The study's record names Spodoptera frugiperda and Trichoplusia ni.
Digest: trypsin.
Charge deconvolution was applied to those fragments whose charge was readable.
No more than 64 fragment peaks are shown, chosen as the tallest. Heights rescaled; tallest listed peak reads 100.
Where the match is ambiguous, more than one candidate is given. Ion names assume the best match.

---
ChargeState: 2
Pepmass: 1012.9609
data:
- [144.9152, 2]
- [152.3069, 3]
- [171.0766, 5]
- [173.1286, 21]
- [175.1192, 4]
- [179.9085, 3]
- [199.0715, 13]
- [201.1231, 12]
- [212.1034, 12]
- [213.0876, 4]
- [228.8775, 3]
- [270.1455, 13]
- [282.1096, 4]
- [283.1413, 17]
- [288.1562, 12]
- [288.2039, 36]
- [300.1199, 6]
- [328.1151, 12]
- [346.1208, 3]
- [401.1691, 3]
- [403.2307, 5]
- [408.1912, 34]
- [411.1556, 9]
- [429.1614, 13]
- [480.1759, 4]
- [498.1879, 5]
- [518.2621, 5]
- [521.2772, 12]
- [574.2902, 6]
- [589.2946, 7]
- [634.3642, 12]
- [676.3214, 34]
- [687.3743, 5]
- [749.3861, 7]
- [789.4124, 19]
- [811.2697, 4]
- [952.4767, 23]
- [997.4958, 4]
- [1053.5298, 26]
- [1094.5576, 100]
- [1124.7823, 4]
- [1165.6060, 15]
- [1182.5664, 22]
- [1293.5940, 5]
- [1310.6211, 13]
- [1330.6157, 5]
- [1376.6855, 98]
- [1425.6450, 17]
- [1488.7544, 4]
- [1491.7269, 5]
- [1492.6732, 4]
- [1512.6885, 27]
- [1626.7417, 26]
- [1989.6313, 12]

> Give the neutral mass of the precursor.
Computed: 2023.907 Da. Method: (m/z − 1.00728) × 2.

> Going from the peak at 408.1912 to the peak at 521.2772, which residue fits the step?
Between the peaks lies a gap of 113.0860, matching leucine or isoleucine (L/I), for which the residue mass is 113.0841.

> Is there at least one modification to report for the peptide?
Yes. Modification entry: carbamidomethylation on C16.

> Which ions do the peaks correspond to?
408.19 y3 +C(cam)TK, 521.28 y4 +I, 634.36 y5 +L, 749.39 y6 +D, 997.50 y8 +TF, 1094.56 y9 +P, 1165.61 y10 +A, 1376.69 y12 +PN, 1491.73 y13 +D, 346.12 b3 +ESE, 574.29 y10-H2O 2+, 199.07 b2-H2O, 328.12 b3-H2O, 429.16 b4-H2O, 212.10 int. PN, 213.09 int. DP, 270.15 int. APT, 282.11 int. SDP-H2O, 283.14 int. PNA, 300.12 int. SDP, 401.17 int. TSDP, 687.37 int. PTFDLI

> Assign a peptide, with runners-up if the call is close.
ESETSDPNAPTFDLIC(cam)TK
Match confidence: 99%

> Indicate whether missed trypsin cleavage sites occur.
None.